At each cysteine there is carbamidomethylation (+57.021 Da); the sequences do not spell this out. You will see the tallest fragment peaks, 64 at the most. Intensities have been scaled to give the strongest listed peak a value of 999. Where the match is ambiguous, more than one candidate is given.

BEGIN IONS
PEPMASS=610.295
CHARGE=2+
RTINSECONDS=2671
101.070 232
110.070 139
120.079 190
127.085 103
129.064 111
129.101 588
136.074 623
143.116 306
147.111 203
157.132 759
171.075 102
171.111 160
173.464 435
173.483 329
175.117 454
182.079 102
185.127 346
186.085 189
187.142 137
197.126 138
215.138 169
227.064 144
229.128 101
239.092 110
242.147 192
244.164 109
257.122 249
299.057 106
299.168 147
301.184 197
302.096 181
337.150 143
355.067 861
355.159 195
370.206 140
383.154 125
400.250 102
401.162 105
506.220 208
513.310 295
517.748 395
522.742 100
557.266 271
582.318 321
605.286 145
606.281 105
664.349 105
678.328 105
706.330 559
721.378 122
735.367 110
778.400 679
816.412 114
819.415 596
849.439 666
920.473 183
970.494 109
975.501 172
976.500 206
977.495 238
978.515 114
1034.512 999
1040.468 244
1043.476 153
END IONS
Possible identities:
#1 EDGVITVSEDR (confident, 99%)
Mods: none
Chemical formula: C49H82N14O22
Theoretical neutral mass: 1218.5728 Da
Matched intensity: 18%
Cleavages seen: 7 of 10
Neutral mass: 1218.575 Da
Annotated peaks: 175.117 = y1 | 227.064 = b2-H2O | 302.096 = b3 | 383.154 = b4-H2O | 401.162 = b4 | 506.220 = y4 | 605.286 = y5 | 706.330 = y6 | 819.415 = y7 | 975.501 = y9 | 976.500 = y9 13C
Another precursor seems to contribute: ALGGAAGGYTVGPK/2 at m/z 609.83, with 147.111 = y1 | 185.127 = b2 | 242.147 = b3 | 244.164 = y2 | 299.168 = b4 | 301.184 = y3 | 370.206 = b5 | 400.250 = y4 | 721.378 = y7 | 778.400 = y8 | 849.439 = y9 | 920.473 = y10 | 977.495 = y11 | 1034.512 = y12

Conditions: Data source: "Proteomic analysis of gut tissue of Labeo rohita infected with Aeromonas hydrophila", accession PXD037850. The sample was obtained from Labeo rohita. Experimental condition: material: intestine tissue; treatment: vehicle (PBS injection); time: 48 hours post infection. Digested with trypsin. Note that the data were acquired on Orbitrap Fusion with HCD fragmentation.